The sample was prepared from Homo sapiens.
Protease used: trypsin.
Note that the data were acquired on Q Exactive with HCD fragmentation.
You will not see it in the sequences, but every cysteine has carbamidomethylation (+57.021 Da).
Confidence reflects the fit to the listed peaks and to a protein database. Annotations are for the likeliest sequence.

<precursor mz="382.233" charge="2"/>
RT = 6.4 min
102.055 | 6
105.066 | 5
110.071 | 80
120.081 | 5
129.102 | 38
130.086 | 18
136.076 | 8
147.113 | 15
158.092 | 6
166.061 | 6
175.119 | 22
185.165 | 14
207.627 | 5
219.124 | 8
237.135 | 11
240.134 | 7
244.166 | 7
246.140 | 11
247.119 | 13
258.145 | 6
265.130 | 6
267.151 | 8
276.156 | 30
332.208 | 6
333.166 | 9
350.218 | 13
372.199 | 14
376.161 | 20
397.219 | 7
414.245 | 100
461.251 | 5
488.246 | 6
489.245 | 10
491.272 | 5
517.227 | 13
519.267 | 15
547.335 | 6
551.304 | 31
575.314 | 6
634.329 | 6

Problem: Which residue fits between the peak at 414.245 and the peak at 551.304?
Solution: The gap amounts to 137.059; the matching residue is histidine (H) at residue mass 137.059.

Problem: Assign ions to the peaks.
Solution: y1 (175.119); y4 (414.245); y4²⁺ (207.627); y5 (551.304); y5²⁺ (276.156); b3 (350.218); y1-NH3 (158.092); y4-NH3 (397.219); b3-H2O (332.208); a2 (185.165); int VH (237.135); int PAA (240.134); immonium H (110.071)

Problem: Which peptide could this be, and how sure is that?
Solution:
#1 IVHPAAR [85%]

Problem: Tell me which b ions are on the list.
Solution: b3.

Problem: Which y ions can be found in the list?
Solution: y1, y4 and y5.

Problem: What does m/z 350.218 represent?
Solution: The peak at m/z 350.218 comes from b3, that is, the first 3 residues (IVH), charge 1+.